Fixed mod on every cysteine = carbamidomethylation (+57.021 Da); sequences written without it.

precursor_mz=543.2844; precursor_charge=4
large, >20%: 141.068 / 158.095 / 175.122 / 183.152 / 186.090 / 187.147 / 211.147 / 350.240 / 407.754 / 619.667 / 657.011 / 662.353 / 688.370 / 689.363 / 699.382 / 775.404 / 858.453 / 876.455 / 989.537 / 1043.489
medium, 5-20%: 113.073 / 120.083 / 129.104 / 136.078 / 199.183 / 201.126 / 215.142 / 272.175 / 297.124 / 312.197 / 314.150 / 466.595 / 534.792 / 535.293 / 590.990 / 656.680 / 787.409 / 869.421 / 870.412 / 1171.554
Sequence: NAQSNALQEREDDRVGLVR (prob. 90%)
Mods: none | Elemental formula: C87H148N32O33 | Calculated mass: 2169.0887 Da | Share of listed intensity explained: 35% | Backbone bonds with an ion: 5 of 18 | Organism: Homo sapiens | Order taken from the database: N1-A2, S4-D12, R14-V18
Peak identities:
ion	m/z
y_7++	407.754
a_2	158.095
y_16+++	619.667
y_1	175.122
b_2	186.090
y_17+++	662.353
y_6++	350.240
y_7+++	272.175
b_3	314.150
b_3-NH3	297.124

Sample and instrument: Species of origin: Homo sapiens. The proteins had been digested by trypsin. MS2 fragmentation method: HCD.